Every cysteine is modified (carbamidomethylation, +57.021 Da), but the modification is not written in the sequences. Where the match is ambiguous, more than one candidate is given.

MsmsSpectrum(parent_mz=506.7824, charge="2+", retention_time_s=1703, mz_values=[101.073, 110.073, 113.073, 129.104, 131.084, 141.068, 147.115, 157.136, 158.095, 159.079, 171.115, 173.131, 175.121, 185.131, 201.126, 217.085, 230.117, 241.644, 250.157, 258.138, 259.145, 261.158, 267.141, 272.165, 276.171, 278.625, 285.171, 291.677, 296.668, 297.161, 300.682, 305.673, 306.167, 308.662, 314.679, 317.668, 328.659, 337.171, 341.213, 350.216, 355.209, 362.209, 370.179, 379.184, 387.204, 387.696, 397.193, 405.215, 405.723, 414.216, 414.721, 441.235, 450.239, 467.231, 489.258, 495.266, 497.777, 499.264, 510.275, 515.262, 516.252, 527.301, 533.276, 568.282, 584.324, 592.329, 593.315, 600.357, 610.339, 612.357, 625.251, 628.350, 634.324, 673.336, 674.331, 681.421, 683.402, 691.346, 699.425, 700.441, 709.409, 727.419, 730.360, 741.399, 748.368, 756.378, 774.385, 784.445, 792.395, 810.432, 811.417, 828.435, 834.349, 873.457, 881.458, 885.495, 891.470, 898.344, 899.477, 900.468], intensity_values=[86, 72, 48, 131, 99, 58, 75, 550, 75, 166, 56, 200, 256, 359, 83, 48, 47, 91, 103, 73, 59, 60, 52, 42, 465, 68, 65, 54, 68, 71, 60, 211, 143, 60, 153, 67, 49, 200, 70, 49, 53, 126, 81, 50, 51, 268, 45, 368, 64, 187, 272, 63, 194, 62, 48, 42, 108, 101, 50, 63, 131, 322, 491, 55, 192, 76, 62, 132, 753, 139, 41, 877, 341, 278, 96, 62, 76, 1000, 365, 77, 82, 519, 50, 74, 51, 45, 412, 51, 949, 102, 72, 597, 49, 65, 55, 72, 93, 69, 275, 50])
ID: LASELHTNK (very strong)
Theoretical neutral mass: 1011.5349 Da; Matched intensity: 20%; Bond coverage: 7 of 8; Observed mass: 1011.550 Da
Interpreted peaks: imm H 110.073; y1-H2O 129.104; y1 147.115; a2 157.136; b2 185.131; y2 261.158; b3 272.165; y3 362.209; y7²⁺ 414.721; y8-H2O²⁺ 441.235; y8²⁺ 450.239; precursor-H2O²⁺ 497.777; y5 612.357; y6 741.399; y7 828.435; y8-H2O 881.458; y8 899.477

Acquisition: Sample details: material: bacterial cells; medium: meat simulation medium; time: exponential growth phase. Protease used: trypsin. The measurements used Q Exactive HF-X as the mass spectrometer and HCD for fragmentation.